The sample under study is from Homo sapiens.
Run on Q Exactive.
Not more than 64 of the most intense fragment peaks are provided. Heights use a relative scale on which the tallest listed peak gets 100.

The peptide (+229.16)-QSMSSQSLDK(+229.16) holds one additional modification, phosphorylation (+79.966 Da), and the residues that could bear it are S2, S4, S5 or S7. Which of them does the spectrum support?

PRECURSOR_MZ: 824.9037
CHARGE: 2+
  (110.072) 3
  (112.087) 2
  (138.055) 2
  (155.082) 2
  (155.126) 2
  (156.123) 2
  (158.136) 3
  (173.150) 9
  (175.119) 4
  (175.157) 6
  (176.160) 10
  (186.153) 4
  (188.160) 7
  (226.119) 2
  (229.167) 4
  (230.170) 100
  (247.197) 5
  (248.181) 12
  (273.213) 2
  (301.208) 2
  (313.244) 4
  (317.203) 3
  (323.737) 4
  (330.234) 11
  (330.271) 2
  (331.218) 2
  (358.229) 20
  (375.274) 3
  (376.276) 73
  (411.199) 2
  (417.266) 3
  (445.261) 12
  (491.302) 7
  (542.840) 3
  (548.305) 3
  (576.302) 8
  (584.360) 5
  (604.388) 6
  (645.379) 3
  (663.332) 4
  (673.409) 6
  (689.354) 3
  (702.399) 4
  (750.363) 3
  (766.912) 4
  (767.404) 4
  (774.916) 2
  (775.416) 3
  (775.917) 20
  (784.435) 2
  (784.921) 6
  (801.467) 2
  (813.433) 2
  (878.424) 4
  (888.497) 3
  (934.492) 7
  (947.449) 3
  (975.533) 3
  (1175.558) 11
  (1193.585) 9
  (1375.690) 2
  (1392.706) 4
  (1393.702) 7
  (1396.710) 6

It is S7, and not S5, that fits b5 at 750.363 and b6 at 878.424. Evidence: b4 at 663.332, b5 at 750.363 and b6 at 878.424. Fits S7. Does not fit S4. The assignment to S7 agrees with b3 at 576.302, b4 at 663.332 and b6 at 878.424, while the assignment to S2 does not. Modified at S7: (+229.16)-QSMSSQS(+79.97)LDK(+229.16).

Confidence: almost certain, 99%
Fragment assignments: 376.28 = y1, 491.30 = y2, 604.39 = y3, 358.23 = b1, 445.26 = b2, 576.30 = b3, 663.33 = b4, 750.36 = b5, 878.42 = b6, 673.41 = y4-H3PO4, 801.47 = y5-H3PO4, 888.50 = y6-H3PO4, 975.53 = y7-H3PO4, 947.45 = b7-H3PO4, 1175.56 = b9-H3PO4, 330.23 = a1, 417.27 = a2, 548.31 = a3, 775.92 = p-H3PO4++, 230.17 = whole tag